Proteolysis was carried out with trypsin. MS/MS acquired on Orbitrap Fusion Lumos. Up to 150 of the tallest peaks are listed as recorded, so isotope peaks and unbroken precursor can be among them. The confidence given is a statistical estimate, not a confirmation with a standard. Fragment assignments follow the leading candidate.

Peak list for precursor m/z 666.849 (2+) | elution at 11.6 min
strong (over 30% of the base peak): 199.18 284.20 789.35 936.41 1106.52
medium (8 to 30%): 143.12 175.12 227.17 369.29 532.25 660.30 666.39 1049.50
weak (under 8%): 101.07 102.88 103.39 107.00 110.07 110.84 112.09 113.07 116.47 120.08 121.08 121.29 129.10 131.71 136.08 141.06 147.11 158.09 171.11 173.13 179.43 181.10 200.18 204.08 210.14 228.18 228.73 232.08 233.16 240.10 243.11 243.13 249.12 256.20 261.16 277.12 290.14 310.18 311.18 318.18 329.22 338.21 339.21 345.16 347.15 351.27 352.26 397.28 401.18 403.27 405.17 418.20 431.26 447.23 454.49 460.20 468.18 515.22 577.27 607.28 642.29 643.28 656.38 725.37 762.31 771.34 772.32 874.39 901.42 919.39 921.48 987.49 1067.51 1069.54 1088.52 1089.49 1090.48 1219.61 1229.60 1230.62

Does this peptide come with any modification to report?
No, nothing to report.

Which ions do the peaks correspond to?
101.07,imm Q
112.09,imm R-NH3
120.08,imm F
121.08,imm F isotope
143.12,int. LG-CO
158.09,y1-NH3
171.11,int. LG
175.12,y1
199.18,a2
200.18,a2 isotope
227.17,b2
228.18,b2 isotope
233.16,int. IF-CO
243.11,int. QN
249.12,int. FE-CO
256.20,a3
261.16,int. IF
277.12,int. FE
284.20,b3
290.14,y2
318.18,int. GIF
369.29,a4
397.28,b4
401.18,y3-NH3
405.17,int. FEQ
418.20,y3
431.26,int. LGIF
447.23,int. GIFE
460.20,y7-NH3(2+)
515.22,y4-NH3
532.25,y4
642.29,y5-H2O
643.28,y5-NH3
660.30,y5
771.34,y6-H2O
772.32,y6-NH3
789.35,y6
919.39,y7-NH3
936.41,y7
1049.50,y8
1089.49,y9-NH3
1106.52,y9
1219.61,y10

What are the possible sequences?
1. LLGIFEQNQDR | firm

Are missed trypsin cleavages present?
Missed cleavages: none.

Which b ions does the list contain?
b2, b3 and b4.

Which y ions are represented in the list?
y1, y2, y3, y4, y5, y6, y7, y8, y9 and y10.